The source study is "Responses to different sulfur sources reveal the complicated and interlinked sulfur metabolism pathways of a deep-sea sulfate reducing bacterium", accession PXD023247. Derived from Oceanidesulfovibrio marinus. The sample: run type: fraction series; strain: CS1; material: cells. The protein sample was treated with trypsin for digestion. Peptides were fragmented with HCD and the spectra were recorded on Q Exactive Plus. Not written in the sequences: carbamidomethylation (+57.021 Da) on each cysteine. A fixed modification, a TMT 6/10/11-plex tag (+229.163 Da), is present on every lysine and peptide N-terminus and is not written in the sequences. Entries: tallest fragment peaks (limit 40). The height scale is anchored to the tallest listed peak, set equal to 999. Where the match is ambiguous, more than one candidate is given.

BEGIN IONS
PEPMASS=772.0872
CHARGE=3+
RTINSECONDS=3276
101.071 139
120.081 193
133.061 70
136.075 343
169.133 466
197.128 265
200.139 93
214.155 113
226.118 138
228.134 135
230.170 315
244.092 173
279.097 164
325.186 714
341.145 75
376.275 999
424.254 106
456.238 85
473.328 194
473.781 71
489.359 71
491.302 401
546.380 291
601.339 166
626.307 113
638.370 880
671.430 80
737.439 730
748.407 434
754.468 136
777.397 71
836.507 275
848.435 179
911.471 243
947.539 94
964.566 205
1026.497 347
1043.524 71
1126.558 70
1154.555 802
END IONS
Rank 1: LEEFYDQPVQVVFDK [0.99]
Modifications: only the fixed ones
Chemical formula: C103[13C]8H166N20[15N]2O31
Monoisotopic mass: 2313.2298 Da
Mass error: +4.3 ppm
Cleavages seen: 11 of 14
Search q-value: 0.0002
From protein: HD domain-containing protein (DQK91_01955, A0A6P1ZQ63)
Position in protein: 117-131
Species: Oceanidesulfovibrio marinus
Observed mass: 2313.240 Da
Stretches of unproven order: L1-E3, P8-V9
Annotated peaks: 101.071 imm(Q) | 120.081 imm(F) | 136.075 imm(Y) | 169.133 int(PV-CO) | 197.128 int(PV) | 200.139 int(VQ-CO) | 226.118 int(QP) | 228.134 int(VQ) | 230.170 tag ion | 244.092 int(DQ) | 279.097 int(YD) | 325.186 int(QPV) | 341.145 int(DQP) | 376.275 y1 | 424.254 int(PVQV) | 473.781 y6-H2O++ | 491.302 y2 | 601.339 b3 | 638.370 y3 | 737.439 y4 | 748.407 b4 | 836.507 y5 | 911.471 b5 | 947.539 y6-NH3 | 964.566 y6 | 1026.497 b6 | 1126.558 a7 | 1154.555 b7